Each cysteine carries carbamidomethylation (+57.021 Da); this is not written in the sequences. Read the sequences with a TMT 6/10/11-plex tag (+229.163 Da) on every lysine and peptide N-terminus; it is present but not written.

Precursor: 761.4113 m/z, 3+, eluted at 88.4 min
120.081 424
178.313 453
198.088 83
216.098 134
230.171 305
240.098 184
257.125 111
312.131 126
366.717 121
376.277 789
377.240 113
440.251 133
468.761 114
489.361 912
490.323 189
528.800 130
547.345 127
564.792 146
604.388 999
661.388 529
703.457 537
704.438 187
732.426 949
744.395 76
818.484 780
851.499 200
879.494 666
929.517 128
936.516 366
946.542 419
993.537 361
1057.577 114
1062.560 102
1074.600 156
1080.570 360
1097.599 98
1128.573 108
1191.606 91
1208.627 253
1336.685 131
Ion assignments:
120.081  imm F
198.088  internal SQ-H2O
216.098  internal SQ
230.171  intact tag
257.125  internal QQ
376.277  y1
377.240  b1
489.361  y2
490.323  b2
528.800  y7-H2O²⁺
547.345  b3
604.388  y3
661.388  b4
703.457  y4
732.426  b5
818.484  y5
851.499  a6
879.494  b6
929.517  y6-NH3
936.516  b7
946.542  y6
993.537  b8
1057.577  y7-NH3
1062.560  b9-H2O
1074.600  y7
1080.570  b9
1191.606  b10-NH3
1208.627  b10
1336.685  b11
Peptide: FLGNAFGGSQQQDVDLK
Probability: 0.99
Elemental formula: C96[13C]8H162N24[15N]2O31
Theoretical neutral mass: 2281.2108 Da
Error: +0.5 ppm
Share of listed intensity explained: 86%
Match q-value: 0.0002
Measured neutral mass: 2281.212 Da
Order taken from the database: none

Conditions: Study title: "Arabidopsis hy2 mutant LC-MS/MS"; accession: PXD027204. The sample was sourced from Arabidopsis thaliana. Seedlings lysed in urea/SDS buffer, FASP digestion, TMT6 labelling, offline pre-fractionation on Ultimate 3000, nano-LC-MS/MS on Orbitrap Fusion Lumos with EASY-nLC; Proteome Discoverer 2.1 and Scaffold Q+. Recorded for this sample: strain: Col-4; material: seedlings; genotype: wild type; medium: half-strength Murashige and Skoog, 1% sucrose, agar; fraction: 5. Digested with trypsin. Acquisition details: instrument Orbitrap Fusion Lumos, fragmentation HCD.